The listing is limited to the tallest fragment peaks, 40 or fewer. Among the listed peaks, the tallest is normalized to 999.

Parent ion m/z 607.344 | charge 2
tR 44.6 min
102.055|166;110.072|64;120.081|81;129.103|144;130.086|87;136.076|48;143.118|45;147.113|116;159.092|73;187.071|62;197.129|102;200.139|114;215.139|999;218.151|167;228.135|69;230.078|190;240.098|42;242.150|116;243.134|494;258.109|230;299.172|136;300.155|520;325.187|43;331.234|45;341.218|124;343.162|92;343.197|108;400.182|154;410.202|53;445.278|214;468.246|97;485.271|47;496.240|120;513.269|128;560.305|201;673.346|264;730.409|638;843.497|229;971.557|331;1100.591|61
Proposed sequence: LEGALGIDNIAK
ID confidence: 0.99
Calculated mass: 1212.6714 Da; Matched intensity: 80%; Backbone bonds with an ion: 10 of 11; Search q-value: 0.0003; Source protein: Iron-containing alcohol dehydrogenase (TPE_0336, S5ZJU8); Location: 301-312
Annotated peaks: imm. E (102.06), y1-H2O (129.10), y1-NH3 (130.09), y1 (147.11), int. EG (187.07), y2-H2O (200.14), a2 (215.14), y2 (218.15), int. NI (228.14), int. DN (230.08), int. EGA-H2O (240.10), int. GAL (242.15), b2 (243.13), int. EGA (258.11), int. NIA (299.17), b3 (300.16), y3 (331.23), int. IDN (343.16), int. GIDN (400.18), y4 (445.28), y5 (560.31), y7 (730.41), y8 (843.50), y10 (971.56), y11 (1100.59)

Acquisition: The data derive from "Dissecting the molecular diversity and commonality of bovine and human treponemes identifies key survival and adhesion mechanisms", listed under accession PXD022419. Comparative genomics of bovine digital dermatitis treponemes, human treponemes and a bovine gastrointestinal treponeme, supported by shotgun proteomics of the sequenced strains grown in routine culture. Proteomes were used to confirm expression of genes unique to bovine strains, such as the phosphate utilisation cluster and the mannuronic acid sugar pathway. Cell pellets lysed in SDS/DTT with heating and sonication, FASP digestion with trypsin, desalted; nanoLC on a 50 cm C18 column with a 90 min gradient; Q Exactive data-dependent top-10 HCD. Experimental condition: organism: Treponema pedis; material: cell pellet. Protease for the digest: trypsin. Note that the instrument was Q Exactive.